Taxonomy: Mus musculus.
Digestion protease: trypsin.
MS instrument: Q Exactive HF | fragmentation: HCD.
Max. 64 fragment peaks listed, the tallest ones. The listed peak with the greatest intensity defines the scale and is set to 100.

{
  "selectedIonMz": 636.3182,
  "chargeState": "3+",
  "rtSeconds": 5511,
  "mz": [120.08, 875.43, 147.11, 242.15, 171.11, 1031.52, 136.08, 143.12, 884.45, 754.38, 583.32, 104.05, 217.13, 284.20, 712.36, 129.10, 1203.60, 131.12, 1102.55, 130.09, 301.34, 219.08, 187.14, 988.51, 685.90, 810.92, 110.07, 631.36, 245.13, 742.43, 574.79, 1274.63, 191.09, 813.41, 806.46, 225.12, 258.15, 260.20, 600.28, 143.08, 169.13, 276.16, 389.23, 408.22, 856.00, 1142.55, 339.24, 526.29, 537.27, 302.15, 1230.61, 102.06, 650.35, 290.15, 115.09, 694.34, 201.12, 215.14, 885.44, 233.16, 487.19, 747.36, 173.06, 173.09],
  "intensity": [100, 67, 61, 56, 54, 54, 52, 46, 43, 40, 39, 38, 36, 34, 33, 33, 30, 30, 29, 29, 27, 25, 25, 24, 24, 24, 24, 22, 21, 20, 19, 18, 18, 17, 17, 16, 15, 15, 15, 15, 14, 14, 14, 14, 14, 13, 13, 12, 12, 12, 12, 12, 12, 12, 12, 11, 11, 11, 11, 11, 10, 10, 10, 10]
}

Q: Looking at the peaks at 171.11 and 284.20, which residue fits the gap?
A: Between the peaks lies a gap of 113.09, matching leucine or isoleucine (L/I), for which the residue mass is 113.08.

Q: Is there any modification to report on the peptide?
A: No, none.

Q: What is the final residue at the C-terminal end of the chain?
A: K (lysine).

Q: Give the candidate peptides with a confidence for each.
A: IGLMSMATNLYEGHIEK, high

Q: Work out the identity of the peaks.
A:
102.06 imm. E
104.05 imm. M
110.07 imm. H
129.10 y1-H2O
130.09 y1-NH3
136.08 imm. Y
143.12 a2
147.11 y1
171.11 b2
173.09 internal-AT
191.09 internal-MS-CO
219.08 internal-MS
258.15 y2-H2O
276.16 y2
284.20 b3
302.15 internal-GLM
583.32 y5
712.36 y6
875.43 y7
988.51 y8
1102.55 y9
1203.60 y10
1274.63 y11

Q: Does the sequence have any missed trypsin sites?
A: Missed cleavages: none.

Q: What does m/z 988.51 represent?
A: m/z 988.51 is due to y8, that is, the last 8 residues (LYEGHIEK), charge 1+.